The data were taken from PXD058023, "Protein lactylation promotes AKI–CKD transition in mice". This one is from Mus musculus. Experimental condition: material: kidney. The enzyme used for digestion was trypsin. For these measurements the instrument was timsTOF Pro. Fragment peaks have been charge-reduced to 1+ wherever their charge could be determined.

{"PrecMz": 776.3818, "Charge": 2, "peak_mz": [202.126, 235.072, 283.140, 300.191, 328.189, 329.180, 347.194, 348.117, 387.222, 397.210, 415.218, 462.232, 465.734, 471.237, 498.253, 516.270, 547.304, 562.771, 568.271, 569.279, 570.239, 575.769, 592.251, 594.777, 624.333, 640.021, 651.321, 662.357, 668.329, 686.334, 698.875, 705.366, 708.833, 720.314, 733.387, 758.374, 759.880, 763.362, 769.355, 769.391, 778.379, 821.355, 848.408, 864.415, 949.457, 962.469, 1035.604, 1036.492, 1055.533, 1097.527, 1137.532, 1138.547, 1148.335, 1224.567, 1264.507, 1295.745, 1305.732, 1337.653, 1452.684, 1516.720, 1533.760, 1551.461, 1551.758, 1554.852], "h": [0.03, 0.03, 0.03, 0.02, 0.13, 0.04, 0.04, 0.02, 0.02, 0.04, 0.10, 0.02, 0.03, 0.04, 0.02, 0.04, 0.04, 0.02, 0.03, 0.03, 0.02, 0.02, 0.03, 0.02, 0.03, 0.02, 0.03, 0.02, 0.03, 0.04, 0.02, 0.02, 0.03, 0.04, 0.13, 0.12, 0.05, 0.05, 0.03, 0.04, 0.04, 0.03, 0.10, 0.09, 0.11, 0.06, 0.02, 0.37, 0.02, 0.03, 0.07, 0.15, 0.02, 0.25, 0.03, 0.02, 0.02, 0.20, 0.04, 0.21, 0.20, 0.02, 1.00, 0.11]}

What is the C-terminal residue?
Lysine, i.e. K.

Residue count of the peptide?
13 residues.

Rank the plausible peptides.
VDLSTSTDWK(lac)EAK [probable]

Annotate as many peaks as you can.
parent 1551.76
y8 1036.49
y10 1224.57
y11 1337.65
b3 328.19
y5 733.39
y7 949.46
y6 848.41
b4 415.22
y9 1137.53
b7-H2O 686.33
b5 516.27
y3-H2O 329.18
y3 347.19
y12 1452.68
y4 547.30
b4-H2O 397.21
y9²⁺ 569.28
b5-H2O 498.25
a4 387.22
a3 300.19
b10-NH3²⁺ 594.78

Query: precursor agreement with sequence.
Compared with the calculated m/z (776.3805), the error amounts to +1.7 ppm.

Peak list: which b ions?
b3, b4 and b5.